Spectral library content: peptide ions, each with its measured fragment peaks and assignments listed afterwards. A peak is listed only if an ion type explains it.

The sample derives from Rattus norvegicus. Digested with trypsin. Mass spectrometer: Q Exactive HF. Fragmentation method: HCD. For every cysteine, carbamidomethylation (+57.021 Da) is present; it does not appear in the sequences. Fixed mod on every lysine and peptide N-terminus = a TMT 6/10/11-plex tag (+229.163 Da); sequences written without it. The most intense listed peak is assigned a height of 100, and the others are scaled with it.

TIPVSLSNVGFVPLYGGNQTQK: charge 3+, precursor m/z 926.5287
120.08 | 27 (immonium F)
136.08 | 7 (immonium Y)
183.15 | 11 (internal IP-CO)
211.14 | 15 (internal IP)
230.17 | 11 (tag ion)
304.17 | 4 (internal VGF)
374.21 | 4 (internal PLY)
376.28 | 24 (y1)
444.30 | 24 (b2)
504.34 | 11 (y2)
562.80 | 6 (y8^2)
605.39 | 15 (y3)
640.43 | 26 (b4)
659.36 | 6 (y10-NH3^2)
667.87 | 37 (y10^2)
709.45 | 10 (b5-H2O)
717.40 | 4 (y11^2)
727.46 | 15 (b5)
733.44 | 6 (y4)
822.53 | 6 (b6-H2O)
840.54 | 14 (b6)
847.48 | 7 (y5)
904.51 | 10 (y6)
909.56 | 6 (b7-H2O)
961.53 | 32 (y7)
1041.62 | 19 (b8)
1124.59 | 16 (y8)
1140.69 | 10 (b9)
1197.70 | 17 (b10)
1334.73 | 100 (y10)
1344.78 | 16 (b11)
1433.79 | 4 (y11)
1443.85 | 18 (b12)
Estimated confidence: secure, 99%